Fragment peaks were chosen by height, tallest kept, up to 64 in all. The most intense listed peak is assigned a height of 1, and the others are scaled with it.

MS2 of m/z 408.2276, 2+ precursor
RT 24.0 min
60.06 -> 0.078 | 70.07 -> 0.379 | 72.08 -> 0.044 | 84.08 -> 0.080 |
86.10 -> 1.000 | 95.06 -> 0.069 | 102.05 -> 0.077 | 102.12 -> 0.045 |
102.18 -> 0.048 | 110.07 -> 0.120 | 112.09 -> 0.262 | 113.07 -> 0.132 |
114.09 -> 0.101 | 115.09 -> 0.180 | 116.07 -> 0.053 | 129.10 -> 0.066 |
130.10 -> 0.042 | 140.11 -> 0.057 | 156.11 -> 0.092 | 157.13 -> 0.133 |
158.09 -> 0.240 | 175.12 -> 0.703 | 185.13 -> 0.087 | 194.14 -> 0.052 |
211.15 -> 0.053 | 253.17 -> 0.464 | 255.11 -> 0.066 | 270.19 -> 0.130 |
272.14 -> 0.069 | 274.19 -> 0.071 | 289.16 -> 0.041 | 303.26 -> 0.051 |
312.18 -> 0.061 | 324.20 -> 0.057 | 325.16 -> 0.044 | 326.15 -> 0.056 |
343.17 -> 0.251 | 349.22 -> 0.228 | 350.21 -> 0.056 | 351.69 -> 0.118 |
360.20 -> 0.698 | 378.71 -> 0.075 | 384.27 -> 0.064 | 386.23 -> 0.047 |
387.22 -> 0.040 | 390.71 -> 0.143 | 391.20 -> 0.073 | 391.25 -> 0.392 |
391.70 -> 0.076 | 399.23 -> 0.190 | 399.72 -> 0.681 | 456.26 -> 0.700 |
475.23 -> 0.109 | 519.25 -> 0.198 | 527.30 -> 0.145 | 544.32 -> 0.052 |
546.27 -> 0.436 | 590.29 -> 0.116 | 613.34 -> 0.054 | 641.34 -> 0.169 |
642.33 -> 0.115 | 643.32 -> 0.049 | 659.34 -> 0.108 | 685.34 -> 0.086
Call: LRADANR (very strong, 99%)
Theoretical neutral mass: 814.4409 Da; Precursor mass error: -0.4 ppm; Share of listed intensity explained: 61%; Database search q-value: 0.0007; Protein's organism: Homo sapiens; Observed mass: 814.441 Da
Peak identities: 86.10 = immonium L/I, 112.09 = immonium R-NH3, 158.09 = y(1)-NH3, 175.12 = y(1), 253.17 = b(2)-NH3, 270.19 = b(2), 272.14 = y(2)-NH3, 289.16 = y(2), 324.20 = b(3)-NH3, 343.17 = y(3)-NH3, 351.69 = y(6)^2+, 360.20 = y(3), 399.23 = precursor-H2O^2+, 399.72 = precursor-NH3^2+, 456.26 = b(4), 475.23 = y(4), 527.30 = b(5), 546.27 = y(5), 613.34 = a(6), 641.34 = b(6), 685.34 = y(6)-NH3

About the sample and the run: The sample was obtained from Homo sapiens. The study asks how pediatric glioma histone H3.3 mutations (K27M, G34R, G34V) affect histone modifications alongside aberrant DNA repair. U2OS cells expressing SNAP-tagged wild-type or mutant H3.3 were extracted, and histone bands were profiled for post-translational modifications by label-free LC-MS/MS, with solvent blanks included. Experimental condition: strain: U2OS; material: cells (histone gel bands from total extract). Digestion was done with trypsin. Instrument used: Q Exactive HF. Fragmentation used: HCD.